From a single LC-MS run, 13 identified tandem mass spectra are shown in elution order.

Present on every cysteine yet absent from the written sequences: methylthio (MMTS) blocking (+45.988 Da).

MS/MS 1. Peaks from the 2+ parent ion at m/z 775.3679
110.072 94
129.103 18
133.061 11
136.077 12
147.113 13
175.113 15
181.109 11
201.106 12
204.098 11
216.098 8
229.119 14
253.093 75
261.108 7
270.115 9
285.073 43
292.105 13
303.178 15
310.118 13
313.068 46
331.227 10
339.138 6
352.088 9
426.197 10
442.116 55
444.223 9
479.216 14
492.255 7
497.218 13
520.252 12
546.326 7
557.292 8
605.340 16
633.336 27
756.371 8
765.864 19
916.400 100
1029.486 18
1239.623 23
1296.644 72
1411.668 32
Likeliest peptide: HDGPLLPEEEEQR picked at isotope +1
Certainty: firm, 99%
Elemental formula: C65H101N19O25
Theoretical neutral mass: 1547.7216 Da
Share of listed intensity explained: 59%
Backbone bonds with an ion: 6 of 12
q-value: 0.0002
Fragment ions:
- 110.072: imm(H)
- 253.093: b2
- 292.105: b3-H2O
- 303.178: y2
- 310.118: b3
- 492.255: a5
- 520.252: b5
- 605.340: a6
- 633.336: b6
- 765.864: prec-H2O²⁺
- 916.400: y7
- 1029.486: y8
- 1239.623: y10
- 1296.644: y11
- 1411.668: y12

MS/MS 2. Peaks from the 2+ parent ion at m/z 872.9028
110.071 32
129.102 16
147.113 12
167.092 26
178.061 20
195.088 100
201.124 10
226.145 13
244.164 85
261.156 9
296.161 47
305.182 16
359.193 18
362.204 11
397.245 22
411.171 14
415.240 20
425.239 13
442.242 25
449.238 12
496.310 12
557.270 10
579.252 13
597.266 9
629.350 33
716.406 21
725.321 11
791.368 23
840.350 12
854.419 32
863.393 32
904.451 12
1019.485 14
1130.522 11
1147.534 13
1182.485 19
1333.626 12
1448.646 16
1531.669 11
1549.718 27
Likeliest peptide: GHTDSVQDISFDHTGK picked at isotope +1
Certainty: firm, 99%
Elemental formula: C73H110N22O28
Theoretical neutral mass: 1742.7860 Da
Share of listed intensity explained: 52%
Backbone bonds with an ion: 11 of 15
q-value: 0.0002
Protein: Lissencephaly-1 homolog (PAFAH1B1, Q9PTR5)
Species: Gallus gallus
Fragment ions:
- 110.071: imm(H)
- 129.102: y1-H2O
- 147.113: y1
- 167.092: a2
- 195.088: b2
- 201.124: internal IS
- 305.182: y3
- 442.242: y4
- 557.270: y5
- 579.252: b6-H2O
- 597.266: b6
- 725.321: b7
- 791.368: y7
- 840.350: b8
- 863.393: prec-H2O²⁺
- 904.451: y8
- 1019.485: y9
- 1130.522: y10-NH3
- 1147.534: y10
- 1333.626: y12
- 1448.646: y13
- 1549.718: y14

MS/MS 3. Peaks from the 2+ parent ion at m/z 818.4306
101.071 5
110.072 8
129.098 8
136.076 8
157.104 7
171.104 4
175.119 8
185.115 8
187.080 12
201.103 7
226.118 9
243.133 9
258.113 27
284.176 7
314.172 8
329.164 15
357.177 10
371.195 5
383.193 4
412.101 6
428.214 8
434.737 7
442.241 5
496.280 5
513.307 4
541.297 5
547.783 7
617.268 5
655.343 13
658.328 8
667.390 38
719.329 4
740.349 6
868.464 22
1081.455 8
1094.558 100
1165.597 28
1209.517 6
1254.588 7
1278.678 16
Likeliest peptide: GEAVLAPEPIGGAGPSGR picked at isotope +1
Certainty: good, 90%
Elemental formula: C70H115N21O24
Theoretical neutral mass: 1633.8424 Da
Share of listed intensity explained: 47%
Backbone bonds with an ion: 6 of 17
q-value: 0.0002
Protein: R3H domain and coiled-coil containing 1 (R3HCC1, A0A8V0ZIZ7)
Species: Gallus gallus
Fragment ions:
- 175.119: y1
- 226.118: internal AGP
- 357.177: b4
- 434.737: y10²⁺
- 513.307: a6
- 541.297: b6
- 547.783: y12²⁺
- 658.328: y8
- 868.464: y10
- 1094.558: y12
- 1165.597: y13
- 1278.678: y14

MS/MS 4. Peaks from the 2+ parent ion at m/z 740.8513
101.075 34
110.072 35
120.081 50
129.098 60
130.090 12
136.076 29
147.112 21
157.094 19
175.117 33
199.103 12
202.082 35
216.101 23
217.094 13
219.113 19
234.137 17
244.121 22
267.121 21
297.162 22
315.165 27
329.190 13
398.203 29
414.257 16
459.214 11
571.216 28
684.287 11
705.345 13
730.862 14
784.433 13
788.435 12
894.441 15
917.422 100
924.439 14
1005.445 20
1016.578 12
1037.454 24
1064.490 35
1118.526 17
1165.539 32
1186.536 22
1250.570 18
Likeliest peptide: NSLTFPDDNEISK picked at isotope +1
Certainty: firm, 99%
Elemental formula: C63H98N16O25
Theoretical neutral mass: 1478.6889 Da
Share of listed intensity explained: 37%
Backbone bonds with an ion: 6 of 12
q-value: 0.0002
Fragment ions:
- 120.081: imm(F)
- 147.112: y1
- 202.082: b2
- 315.165: b3
- 398.203: b4-H2O
- 459.214: y8²⁺
- 684.287: internal PDDNEI
- 705.345: y6
- 917.422: y8
- 1064.490: y9
- 1165.539: y10

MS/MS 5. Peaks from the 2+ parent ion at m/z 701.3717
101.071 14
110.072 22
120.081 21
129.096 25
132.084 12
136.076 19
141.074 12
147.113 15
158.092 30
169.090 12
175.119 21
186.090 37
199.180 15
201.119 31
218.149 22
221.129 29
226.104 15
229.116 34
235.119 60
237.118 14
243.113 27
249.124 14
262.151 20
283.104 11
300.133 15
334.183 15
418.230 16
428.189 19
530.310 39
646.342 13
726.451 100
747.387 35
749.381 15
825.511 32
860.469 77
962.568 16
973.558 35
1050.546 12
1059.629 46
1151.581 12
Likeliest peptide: NANQILTDIAEAK picked at isotope +1
Certainty: firm, 99%
Elemental formula: C59H101N17O22
Theoretical neutral mass: 1399.7307 Da
Share of listed intensity explained: 36%
Backbone bonds with an ion: 9 of 12
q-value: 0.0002
Protein: Protein O-GlcNAcase (MGEA5, F1NU68)
Species: Gallus gallus
Fragment ions:
- 101.071: imm(Q)
- 147.113: y1
- 158.092: a2
- 186.090: b2
- 201.119: y2-NH3
- 218.149: y2
- 283.104: b3-NH3
- 300.133: b3
- 418.230: y4
- 428.189: b4
- 646.342: y6
- 747.387: y7
- 860.469: y8
- 973.558: y9

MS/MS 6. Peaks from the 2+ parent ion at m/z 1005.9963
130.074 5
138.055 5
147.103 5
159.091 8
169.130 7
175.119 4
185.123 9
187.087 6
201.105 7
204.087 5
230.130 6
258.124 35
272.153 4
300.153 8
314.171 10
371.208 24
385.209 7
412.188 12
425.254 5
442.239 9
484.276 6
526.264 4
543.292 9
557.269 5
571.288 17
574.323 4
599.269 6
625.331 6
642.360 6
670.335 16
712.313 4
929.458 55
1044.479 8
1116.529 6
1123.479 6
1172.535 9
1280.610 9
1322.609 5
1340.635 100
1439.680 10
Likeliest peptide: AWLAEVPAGADPEEDQLAK picked at isotope +1
Certainty: firm, 99%
Elemental formula: C89H136N22O31
Theoretical neutral mass: 2008.9742 Da
Share of listed intensity explained: 68%
Backbone bonds with an ion: 9 of 18
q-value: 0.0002
Protein: Ribosome biogenesis regulatory protein (RRS1, A0A8V0XK68)
Species: Gallus gallus
Fragment ions:
- 159.091: imm(W)
- 230.130: a2
- 258.124: b2
- 300.153: internal AEV
- 314.171: internal LAE
- 371.208: b3
- 442.239: b4
- 543.292: a5
- 571.288: b5
- 574.323: y5
- 712.313: internal PEEDQL
- 929.458: y8
- 1044.479: y9
- 1172.535: y11
- 1322.609: y13-H2O
- 1340.635: y13
- 1439.680: y14

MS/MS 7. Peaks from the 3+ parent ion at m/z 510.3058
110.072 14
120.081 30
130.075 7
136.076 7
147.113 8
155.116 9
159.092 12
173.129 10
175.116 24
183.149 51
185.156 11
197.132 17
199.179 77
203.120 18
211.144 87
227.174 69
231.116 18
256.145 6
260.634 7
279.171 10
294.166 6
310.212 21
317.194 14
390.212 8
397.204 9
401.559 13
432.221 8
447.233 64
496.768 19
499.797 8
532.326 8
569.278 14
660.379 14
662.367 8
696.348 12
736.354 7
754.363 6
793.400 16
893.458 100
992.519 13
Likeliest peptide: LLVPLVPNLHDAAR picked at isotope +1
Certainty: firm, 99%
Elemental formula: C70H118N20O18
Theoretical neutral mass: 1526.8933 Da
Share of listed intensity explained: 68%
Backbone bonds with an ion: 8 of 13
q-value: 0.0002
Protein: Extended synaptotagmin-1 (ESYT1, A0A8V1A0A0)
Species: Gallus gallus
Fragment ions:
- 110.072: imm(H)
- 175.116: y1
- 183.149: internal PL-CO
- 199.179: a2
- 211.144: internal PL
- 227.174: b2
- 310.212: internal LVP
- 317.194: y3
- 401.559: y11³⁺
- 432.221: y4
- 447.233: y8²⁺
- 496.768: y9²⁺
- 569.278: y5
- 893.458: y8
- 992.519: y9

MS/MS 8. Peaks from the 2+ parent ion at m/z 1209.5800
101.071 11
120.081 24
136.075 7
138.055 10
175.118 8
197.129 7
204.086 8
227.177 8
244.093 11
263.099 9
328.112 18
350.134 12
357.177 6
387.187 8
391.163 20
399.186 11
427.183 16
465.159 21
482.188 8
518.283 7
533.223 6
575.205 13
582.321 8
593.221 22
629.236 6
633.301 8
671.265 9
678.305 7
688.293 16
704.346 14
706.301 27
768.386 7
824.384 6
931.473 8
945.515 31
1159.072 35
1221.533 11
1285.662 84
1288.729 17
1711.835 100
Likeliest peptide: SDFDQLPDDVPVSANIADIEEK picked at isotope +1
Certainty: good, 90%
Elemental formula: C104H161N25O41
Theoretical neutral mass: 2416.1282 Da
Share of listed intensity explained: 70%
Backbone bonds with an ion: 9 of 21
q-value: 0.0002
Protein: Neutrophil cytosol factor 4 (NCF4, A0A1D5NVK9)
Species: Gallus gallus
Fragment ions:
- 101.071: imm(Q)
- 120.081: imm(F)
- 197.129: internal VP
- 244.093: internal DQ
- 328.112: internal PDD
- 350.134: b3
- 357.177: internal DQL
- 387.187: y3-H2O
- 391.163: internal FDQ
- 427.183: internal PDDV
- 465.159: b4
- 518.283: y4
- 575.205: b5-H2O
- 582.321: internal PVSANI
- 593.221: b5
- 633.301: y5
- 678.305: a6
- 688.293: b6-H2O
- 704.346: y6
- 706.301: b6
- 931.473: y8
- 1285.662: y12
- 1711.835: y16

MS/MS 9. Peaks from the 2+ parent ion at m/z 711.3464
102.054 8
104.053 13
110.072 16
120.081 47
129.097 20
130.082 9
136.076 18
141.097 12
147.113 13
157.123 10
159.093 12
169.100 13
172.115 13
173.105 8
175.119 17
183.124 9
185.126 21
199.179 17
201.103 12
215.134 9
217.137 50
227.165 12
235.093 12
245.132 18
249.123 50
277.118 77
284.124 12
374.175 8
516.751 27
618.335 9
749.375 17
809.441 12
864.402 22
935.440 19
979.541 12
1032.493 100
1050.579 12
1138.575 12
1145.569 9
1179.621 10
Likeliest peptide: FEIPADMTGVWR
Certainty: firm, 99%
Elemental formula: C65H96N16O18S
Theoretical neutral mass: 1420.6809 Da
Share of listed intensity explained: 55%
Backbone bonds with an ion: 7 of 11
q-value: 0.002
Fragment ions:
- 102.054: imm(E)
- 104.053: imm(M)
- 120.081: imm(F)
- 159.093: imm(W)
- 175.119: y1
- 249.123: a2
- 277.118: b2
- 284.124: internal PAD
- 516.751: y9²⁺
- 618.335: y5
- 749.375: y6
- 864.402: y7
- 935.440: y8
- 1032.493: y9
- 1145.569: y10

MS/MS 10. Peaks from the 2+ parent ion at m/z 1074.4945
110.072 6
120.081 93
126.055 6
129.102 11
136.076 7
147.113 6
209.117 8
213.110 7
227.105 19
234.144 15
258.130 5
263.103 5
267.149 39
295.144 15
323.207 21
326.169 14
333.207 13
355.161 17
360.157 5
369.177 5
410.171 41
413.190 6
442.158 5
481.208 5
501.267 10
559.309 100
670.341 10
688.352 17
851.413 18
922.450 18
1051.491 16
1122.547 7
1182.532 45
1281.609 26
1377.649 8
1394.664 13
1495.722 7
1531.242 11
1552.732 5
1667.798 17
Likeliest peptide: FFDAN[Deamidated]GTLVMEAYEPEVSK
Certainty: good, 90%
Elemental formula: C97H142N20O33S
Theoretical neutral mass: 2146.9769 Da
Share of listed intensity explained: 77%
Backbone bonds with an ion: 14 of 18
Protein: Signal peptidase complex subunit 2 (NEU3, A0A8V0XAM8)
Species: Gallus gallus
Fragment ions:
- 120.081: imm(F)
- 129.102: y1-H2O
- 136.076: imm(Y)
- 147.113: y1
- 234.144: y2
- 263.103: internal FD
- 267.149: a2
- 295.144: b2
- 326.169: internal PEV
- 360.157: internal VME
- 410.171: b3
- 481.208: b4
- 559.309: y5
- 670.341: y6-H2O
- 688.352: y6
- 851.413: y7
- 922.450: y8
- 1051.491: y9
- 1182.532: y10
- 1281.609: y11
- 1377.649: y12-NH3
- 1495.722: y13
- 1552.732: y14
- 1667.798: y15

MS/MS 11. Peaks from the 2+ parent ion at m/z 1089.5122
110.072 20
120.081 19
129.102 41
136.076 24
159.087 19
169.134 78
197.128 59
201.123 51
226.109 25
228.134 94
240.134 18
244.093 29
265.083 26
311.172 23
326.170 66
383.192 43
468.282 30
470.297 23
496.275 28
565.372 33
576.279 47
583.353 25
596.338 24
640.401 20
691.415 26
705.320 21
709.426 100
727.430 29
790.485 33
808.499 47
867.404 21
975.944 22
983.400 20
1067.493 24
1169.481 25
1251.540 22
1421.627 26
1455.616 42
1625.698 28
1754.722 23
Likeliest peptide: INPVEGISAQWDYEKNEW
Certainty: good, 90%
Elemental formula: C99H140N24O32
Theoretical neutral mass: 2177.0065 Da
Share of listed intensity explained: 35%
Backbone bonds with an ion: 7 of 17
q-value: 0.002
Fragment ions:
- 136.076: imm(Y)
- 228.134: b2
- 311.172: internal NPV
- 326.170: internal PVE
- 383.192: internal PVEG
- 496.275: internal PVEGI
- 576.279: y4
- 705.320: y5
- 975.944: y16²⁺
- 983.400: y7
- 1169.481: y8
- 1455.616: y11
- 1625.698: y13

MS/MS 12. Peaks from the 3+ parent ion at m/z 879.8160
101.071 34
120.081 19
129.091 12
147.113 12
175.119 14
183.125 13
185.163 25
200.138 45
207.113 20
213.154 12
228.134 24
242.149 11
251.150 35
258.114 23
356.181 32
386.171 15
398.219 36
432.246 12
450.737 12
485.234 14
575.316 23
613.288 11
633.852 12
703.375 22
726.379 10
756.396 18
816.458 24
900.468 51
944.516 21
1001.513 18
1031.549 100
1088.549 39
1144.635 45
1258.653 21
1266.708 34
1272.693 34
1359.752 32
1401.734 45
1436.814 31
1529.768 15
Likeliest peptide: VIQELRPTLSELGISTPEELGLDK
Certainty: good, 90%
Elemental formula: C116H197N29O40
Theoretical neutral mass: 2636.4273 Da
Share of listed intensity explained: 29%
Backbone bonds with an ion: 8 of 23
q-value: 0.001
Protein: Cytochrome c oxidase subunit 5A, mitochondrial (COX5A, A0A8V0ZU95)
Species: Gallus gallus
Fragment ions:
- 101.071: imm(Q)
- 147.113: y1
- 185.163: a2
- 432.246: y4
- 450.737: y8²⁺
- 633.852: b11²⁺
- 900.468: y8
- 1001.513: y9
- 1088.549: y10
- 1258.653: y12
- 1266.708: b11
- 1436.814: b13

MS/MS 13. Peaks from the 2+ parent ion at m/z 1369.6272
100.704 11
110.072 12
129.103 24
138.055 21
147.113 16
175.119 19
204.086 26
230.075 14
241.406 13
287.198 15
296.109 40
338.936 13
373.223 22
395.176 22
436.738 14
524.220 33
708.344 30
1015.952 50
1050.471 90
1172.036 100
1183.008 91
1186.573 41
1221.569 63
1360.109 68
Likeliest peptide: KPFPINHGETSDDSFLEDAIEVCK picked at isotope +1
Certainty: good, 85%
Elemental formula: C119H181N29O41S2
Theoretical neutral mass: 2736.2411 Da
Share of listed intensity explained: 61%
Backbone bonds with an ion: 6 of 23
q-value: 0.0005
Fragment ions:
- 110.072: imm(H)
- 129.103: y1-H2O
- 147.113: y1
- 296.109: y2
- 373.223: b3
- 395.176: y3
- 524.220: y4
- 708.344: y6
- 1172.036: b21²⁺
- 1183.008: y21²⁺
- 1221.569: b22²⁺
- 1360.109: prec-H2O²⁺

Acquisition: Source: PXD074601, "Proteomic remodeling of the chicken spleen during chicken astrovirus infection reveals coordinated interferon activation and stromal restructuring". The sample was taken from Gallus gallus. Conditions of this sample: strain: specific-pathogen-free White Leghorn; material: spleen; time: 4 days post-infection. Digest: trypsin. The spectra were recorded on Q Exactive.